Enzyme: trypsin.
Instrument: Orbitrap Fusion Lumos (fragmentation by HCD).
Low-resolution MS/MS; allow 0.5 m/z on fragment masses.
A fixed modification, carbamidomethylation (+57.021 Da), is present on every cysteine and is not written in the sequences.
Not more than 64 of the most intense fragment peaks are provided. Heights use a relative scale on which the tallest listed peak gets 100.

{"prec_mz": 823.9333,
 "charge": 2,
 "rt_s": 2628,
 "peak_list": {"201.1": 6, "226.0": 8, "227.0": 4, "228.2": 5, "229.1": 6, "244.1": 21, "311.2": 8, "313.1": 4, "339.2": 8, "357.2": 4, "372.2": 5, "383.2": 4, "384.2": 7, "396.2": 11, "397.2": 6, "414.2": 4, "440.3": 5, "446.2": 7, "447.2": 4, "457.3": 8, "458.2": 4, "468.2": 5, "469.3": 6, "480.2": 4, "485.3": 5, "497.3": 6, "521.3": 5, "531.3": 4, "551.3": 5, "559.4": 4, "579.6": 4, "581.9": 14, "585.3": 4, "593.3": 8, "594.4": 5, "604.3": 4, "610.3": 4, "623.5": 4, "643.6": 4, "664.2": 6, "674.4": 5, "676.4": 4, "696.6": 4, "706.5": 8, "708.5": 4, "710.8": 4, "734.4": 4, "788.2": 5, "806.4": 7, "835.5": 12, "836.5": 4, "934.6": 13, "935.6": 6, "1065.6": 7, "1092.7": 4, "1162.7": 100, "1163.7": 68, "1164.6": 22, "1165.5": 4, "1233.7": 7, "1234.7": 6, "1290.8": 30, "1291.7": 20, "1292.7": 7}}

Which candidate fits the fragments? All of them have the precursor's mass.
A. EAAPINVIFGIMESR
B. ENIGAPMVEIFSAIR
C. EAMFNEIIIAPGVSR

The answer is B, ENIGAPMVEIFSAIR.

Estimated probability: 0.99
Explained peaks: 226.0: b2-H2O | 244.1: b2 | 339.2: b3-H2O | 357.2: b3 | 396.2: b4-H2O | 414.2: b4 | 446.2: y4 | 457.3: a5 | 468.2: b5-NH3 | 485.3: b5 | 581.9: y10(2+) | 593.3: y5 | 706.5: y6 | 835.5: y7 | 836.5: y7 iso1 | 934.6: y8 | 935.6: y8 iso1 | 1065.6: y9 | 1162.7: y10 | 1163.7: y10 iso1 | 1233.7: y11 | 1234.7: y11 iso1 | 1290.8: y12 | 1291.7: y12 iso1